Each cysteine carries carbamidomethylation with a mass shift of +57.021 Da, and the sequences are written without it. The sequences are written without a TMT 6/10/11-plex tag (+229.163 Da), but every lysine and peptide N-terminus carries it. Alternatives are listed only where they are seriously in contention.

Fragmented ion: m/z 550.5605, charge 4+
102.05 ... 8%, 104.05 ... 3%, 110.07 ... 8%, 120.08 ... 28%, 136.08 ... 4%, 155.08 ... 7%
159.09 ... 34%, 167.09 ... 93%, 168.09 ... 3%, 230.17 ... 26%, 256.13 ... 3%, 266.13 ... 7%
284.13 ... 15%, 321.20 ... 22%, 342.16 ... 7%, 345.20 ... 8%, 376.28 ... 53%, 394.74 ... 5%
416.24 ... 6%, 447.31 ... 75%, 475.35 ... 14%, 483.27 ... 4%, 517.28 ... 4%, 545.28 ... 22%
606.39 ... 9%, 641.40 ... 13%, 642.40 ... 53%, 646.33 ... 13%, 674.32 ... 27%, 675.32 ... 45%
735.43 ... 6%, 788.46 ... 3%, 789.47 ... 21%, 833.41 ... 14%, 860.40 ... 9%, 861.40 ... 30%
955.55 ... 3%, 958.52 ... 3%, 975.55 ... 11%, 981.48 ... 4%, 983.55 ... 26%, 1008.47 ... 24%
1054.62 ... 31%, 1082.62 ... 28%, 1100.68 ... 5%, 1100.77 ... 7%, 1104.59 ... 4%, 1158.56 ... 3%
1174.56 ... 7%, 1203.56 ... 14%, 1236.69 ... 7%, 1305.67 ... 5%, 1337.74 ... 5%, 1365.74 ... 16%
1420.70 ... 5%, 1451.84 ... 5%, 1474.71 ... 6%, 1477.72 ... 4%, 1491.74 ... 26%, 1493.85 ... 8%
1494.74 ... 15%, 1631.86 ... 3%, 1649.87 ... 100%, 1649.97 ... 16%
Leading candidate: RTEGVGPGVPGEVEMVK - very strong
PTMs: only the fixed ones; Monoisotopic mass: 2198.2135 Da; Precursor error: -0.3 ppm; Explained intensity: 21%; Backbone bonds with an ion: 8 of 16; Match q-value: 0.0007; Protein: Mitogen-activated protein kinase 3 (MAPK3, P27361); Taxon: Homo sapiens; Measured neutral mass: 2198.213 Da; Order not fixed by the main ion series: R1-G8, P10-G11
Peaks accounted for:
102.05 ... 8% (imm. E), 104.05 ... 3% (imm. M), 110.07 ... 8% (unassigned), 120.08 ... 28% (unassigned), 136.08 ... 4% (unassigned), 155.08 ... 7% (unassigned)
159.09 ... 34% (unassigned), 167.09 ... 93% (unassigned), 168.09 ... 3% (unassigned), 230.17 ... 26% (cleaved tag), 256.13 ... 3% (unassigned), 266.13 ... 7% (unassigned)
284.13 ... 15% (unassigned), 321.20 ... 22% (unassigned), 342.16 ... 7% (unassigned), 345.20 ... 8% (unassigned), 376.28 ... 53% (y1+), 394.74 ... 5% (unassigned)
416.24 ... 6% (unassigned), 447.31 ... 75% (unassigned), 475.35 ... 14% (y2+), 483.27 ... 4% (unassigned), 517.28 ... 4% (unassigned), 545.28 ... 22% (unassigned)
606.39 ... 9% (y3+), 641.40 ... 13% (unassigned), 642.40 ... 53% (unassigned), 646.33 ... 13% (unassigned), 674.32 ... 27% (unassigned), 675.32 ... 45% (unassigned)
735.43 ... 6% (y4+), 788.46 ... 3% (unassigned), 789.47 ... 21% (unassigned), 833.41 ... 14% (unassigned), 860.40 ... 9% (unassigned), 861.40 ... 30% (unassigned)
955.55 ... 3% (a8+), 958.52 ... 3% (unassigned), 975.55 ... 11% (unassigned), 981.48 ... 4% (unassigned), 983.55 ... 26% (b8+), 1008.47 ... 24% (unassigned)
1054.62 ... 31% (a9+), 1082.62 ... 28% (b9+), 1100.68 ... 5% (unassigned), 1100.77 ... 7% (unassigned), 1104.59 ... 4% (unassigned), 1158.56 ... 3% (unassigned)
1174.56 ... 7% (unassigned), 1203.56 ... 14% (unassigned), 1236.69 ... 7% (b11+), 1305.67 ... 5% (unassigned), 1337.74 ... 5% (a12+), 1365.74 ... 16% (b12+)
1420.70 ... 5% (unassigned), 1451.84 ... 5% (unassigned), 1474.71 ... 6% (unassigned), 1477.72 ... 4% (unassigned), 1491.74 ... 26% (unassigned), 1493.85 ... 8% (unassigned)
1494.74 ... 15% (unassigned), 1631.86 ... 3% (unassigned), 1649.87 ... 100% (unassigned), 1649.97 ... 16% (unassigned)

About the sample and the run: This sample is of Homo sapiens origin. Recorded for this sample: material: esophageal biopsy; multiplexed: Barrett's esophagus, paired adjacent normal and non-Barrett's control biopsies. The peptides result from digestion with trypsin. Instrument = Q Exactive HF-X. Charge deconvolution was applied to those fragments whose charge was readable.